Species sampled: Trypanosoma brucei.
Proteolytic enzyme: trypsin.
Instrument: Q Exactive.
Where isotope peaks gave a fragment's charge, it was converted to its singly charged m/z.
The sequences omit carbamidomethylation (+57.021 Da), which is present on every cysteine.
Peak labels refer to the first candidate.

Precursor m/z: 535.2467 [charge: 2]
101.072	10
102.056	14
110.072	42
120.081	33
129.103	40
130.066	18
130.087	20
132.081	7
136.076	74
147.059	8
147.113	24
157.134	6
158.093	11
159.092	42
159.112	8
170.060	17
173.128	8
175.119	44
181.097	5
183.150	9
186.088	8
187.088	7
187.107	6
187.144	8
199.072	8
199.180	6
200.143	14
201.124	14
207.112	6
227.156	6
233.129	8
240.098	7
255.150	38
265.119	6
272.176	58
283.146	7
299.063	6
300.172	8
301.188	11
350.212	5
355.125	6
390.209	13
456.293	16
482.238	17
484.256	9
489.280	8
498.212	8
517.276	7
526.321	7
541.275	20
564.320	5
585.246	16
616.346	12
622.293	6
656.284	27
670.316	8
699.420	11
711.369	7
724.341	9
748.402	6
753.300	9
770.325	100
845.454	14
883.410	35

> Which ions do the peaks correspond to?
175.119 y1
498.212 y3
585.246 y4
656.284 y5
770.325 y6
883.410 y7
300.172 b2
158.093 y1-NH3
753.300 y6-NH3
272.176 a2
186.088 NA internal
136.076 imm. Y
159.092 imm. W

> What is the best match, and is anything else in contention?
- WLNASYCR, probability 0.99

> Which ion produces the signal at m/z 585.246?
The signal at m/z 585.246 is annotated y4: the last 4 residues (SYCR), charge 1+.